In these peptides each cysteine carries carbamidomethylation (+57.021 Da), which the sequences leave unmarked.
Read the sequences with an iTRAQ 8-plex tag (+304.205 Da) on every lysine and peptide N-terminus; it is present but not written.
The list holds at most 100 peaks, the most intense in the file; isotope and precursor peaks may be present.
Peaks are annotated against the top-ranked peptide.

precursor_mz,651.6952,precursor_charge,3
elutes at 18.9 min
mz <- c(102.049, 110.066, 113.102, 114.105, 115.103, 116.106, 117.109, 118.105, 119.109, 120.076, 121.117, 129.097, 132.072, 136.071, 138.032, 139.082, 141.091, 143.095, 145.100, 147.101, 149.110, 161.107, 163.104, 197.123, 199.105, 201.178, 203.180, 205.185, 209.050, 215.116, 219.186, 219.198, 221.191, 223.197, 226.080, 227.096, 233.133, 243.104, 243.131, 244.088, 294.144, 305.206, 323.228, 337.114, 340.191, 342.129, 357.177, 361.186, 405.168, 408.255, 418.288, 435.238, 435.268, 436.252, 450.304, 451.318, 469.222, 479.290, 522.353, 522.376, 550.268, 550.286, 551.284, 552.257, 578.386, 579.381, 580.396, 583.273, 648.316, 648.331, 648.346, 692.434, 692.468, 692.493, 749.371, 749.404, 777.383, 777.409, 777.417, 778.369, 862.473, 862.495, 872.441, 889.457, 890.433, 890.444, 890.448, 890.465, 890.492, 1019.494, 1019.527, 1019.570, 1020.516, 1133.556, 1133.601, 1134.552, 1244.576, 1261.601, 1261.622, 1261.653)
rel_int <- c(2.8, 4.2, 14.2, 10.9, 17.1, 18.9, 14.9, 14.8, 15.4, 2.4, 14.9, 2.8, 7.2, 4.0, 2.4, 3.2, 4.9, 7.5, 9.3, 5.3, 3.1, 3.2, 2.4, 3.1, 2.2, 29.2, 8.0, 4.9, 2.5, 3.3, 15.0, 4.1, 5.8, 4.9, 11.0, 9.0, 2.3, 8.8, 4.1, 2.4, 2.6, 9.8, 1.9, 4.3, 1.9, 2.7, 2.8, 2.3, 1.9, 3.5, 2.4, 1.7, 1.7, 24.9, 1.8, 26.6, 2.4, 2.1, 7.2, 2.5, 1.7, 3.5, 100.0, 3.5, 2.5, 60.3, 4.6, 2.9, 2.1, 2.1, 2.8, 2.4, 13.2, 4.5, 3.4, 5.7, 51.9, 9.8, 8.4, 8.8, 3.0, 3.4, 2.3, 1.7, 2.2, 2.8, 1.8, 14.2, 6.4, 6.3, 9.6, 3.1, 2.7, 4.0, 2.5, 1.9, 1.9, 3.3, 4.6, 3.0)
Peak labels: y1 at 451.318, y2 at 522.353, y3 at 579.381, y4 at 692.468, b1 at 436.252, b2 at 551.284, b3 at 648.331, b4 at 777.383, b5 at 890.465, b6 at 1019.494, b7 at 1133.556, b8 at 1261.601, b5-18 at 872.441, b8-17 at 1244.576, a1 at 408.255, DPE internal at 342.129, LEN internal at 357.177, PELEN internal at 583.273, tag reporter at 113.102, tag reporter at 114.105, tag reporter at 115.103, tag reporter at 116.106, tag reporter at 117.109, tag reporter at 118.105, tag reporter at 119.109, tag reporter at 121.117, b7 iso1 at 1134.552
Likeliest peptide: MDPELENQIGAK (0.99)
Modified residues: only the fixed ones; Calculated monoisotopic mass: 1952.0498 Da; Precursor mass error: +7.1 ppm; Explained intensity: 58%; Backbone bonds with an ion: 11 of 11; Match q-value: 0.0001; Taxon: Arachis hypogaea

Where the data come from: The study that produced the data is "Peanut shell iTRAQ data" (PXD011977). The sample comes from Arachis hypogaea. Protease for the digest: trypsin. MS used: TripleTOF 5600.